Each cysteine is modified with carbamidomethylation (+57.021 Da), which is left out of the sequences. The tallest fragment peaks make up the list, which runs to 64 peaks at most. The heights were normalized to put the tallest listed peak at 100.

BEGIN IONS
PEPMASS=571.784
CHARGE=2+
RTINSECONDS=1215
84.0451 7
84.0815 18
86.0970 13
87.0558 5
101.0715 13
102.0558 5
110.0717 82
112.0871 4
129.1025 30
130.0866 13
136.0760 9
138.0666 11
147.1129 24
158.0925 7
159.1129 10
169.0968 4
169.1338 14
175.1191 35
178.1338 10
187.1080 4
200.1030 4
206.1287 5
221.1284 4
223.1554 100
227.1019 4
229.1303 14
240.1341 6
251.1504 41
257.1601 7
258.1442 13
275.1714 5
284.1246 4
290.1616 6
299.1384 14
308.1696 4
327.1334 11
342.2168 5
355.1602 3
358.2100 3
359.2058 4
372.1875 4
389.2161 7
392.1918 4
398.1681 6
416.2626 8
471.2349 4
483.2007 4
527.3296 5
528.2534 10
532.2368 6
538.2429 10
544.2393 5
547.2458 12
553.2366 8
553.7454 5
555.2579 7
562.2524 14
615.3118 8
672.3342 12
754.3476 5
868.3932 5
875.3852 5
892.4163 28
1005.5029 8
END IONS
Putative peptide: HIGYGPENQK
How sure: very strong
Close rivals: -
Modified residues: none
Formula: C50H75N15O16
Protein match: Lipase (lipl-7, O17766)
Protein's organism: Caenorhabditis elegans
Order not fixed by the main ion series: P6-E7
Peak identities:
84.0451,imm. E-H2O
84.0815,imm. K-NH3
86.0970,imm. L/I
87.0558,imm. N
101.0715,imm. Q
102.0558,imm. E
110.0717,imm. H
129.1025,y1-H2O
130.0866,y1-NH3
136.0760,imm. Y
147.1129,y1
223.1554,a2
227.1019,int. PE
251.1504,b2
257.1601,y2-H2O
258.1442,y2-NH3
275.1714,y2
284.1246,int. GPE
290.1616,b3-H2O
308.1696,b3
372.1875,y3-NH3
389.2161,y3
398.1681,int. GPEN
471.2349,b4
528.2534,b5
615.3118,y5
672.3342,y6
754.3476,b7
868.3932,b8
875.3852,y8-NH3
892.4163,y8
1005.5029,y9

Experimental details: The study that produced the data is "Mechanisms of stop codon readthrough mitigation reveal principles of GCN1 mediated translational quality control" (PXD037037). The study's record names Caenorhabditis elegans and Homo sapiens. For digestion, trypsin was used. Instrument and fragmentation method: Q Exactive HF, HCD.